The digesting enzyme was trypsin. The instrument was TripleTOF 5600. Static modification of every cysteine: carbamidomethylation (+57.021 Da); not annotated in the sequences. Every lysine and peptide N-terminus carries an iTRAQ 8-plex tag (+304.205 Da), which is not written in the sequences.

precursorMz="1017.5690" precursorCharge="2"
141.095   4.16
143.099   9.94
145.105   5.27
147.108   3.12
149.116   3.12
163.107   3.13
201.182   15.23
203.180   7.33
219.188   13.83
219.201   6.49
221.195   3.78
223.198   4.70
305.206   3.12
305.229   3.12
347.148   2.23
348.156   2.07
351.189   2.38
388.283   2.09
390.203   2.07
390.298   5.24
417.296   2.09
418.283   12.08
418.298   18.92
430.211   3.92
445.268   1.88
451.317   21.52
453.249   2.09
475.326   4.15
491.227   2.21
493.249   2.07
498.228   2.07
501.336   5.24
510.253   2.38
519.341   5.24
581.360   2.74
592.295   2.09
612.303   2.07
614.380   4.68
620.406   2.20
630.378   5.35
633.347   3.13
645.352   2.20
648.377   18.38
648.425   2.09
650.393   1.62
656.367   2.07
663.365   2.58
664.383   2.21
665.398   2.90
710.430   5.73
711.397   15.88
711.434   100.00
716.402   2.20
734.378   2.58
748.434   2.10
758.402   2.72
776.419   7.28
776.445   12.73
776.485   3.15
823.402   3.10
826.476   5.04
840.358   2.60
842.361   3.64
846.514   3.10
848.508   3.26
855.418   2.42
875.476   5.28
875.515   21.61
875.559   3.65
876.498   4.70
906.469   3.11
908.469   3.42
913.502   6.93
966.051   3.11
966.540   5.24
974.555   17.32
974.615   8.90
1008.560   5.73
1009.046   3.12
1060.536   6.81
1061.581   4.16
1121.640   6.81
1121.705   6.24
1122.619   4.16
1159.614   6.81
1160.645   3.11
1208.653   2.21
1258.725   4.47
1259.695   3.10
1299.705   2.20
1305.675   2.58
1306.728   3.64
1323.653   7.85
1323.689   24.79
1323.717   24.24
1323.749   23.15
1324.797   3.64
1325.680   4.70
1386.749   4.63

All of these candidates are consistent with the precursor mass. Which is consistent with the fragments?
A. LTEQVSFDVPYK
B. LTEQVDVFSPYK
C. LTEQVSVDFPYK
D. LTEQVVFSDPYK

Option D: LTEQVVFSDPYK.

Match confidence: 99%
Explained peaks: y1 451.32 | y2 614.38 | y3 711.43 | y4 826.48 | y5 913.50 | y7 1159.61 | y9 1386.75 | y10 2+ 758.40 | b1 418.30 | b2 519.34 | b3 648.38 | b4 776.45 | b5 875.52 | b7 1121.64 | b9 1323.72 | b2-H2O 501.34 | b3-H2O 630.38 | b9-H2O 1305.68 | a1 390.30 | precursor-H2O 2+ 1008.56 | precursor-NH3 2+ 1009.05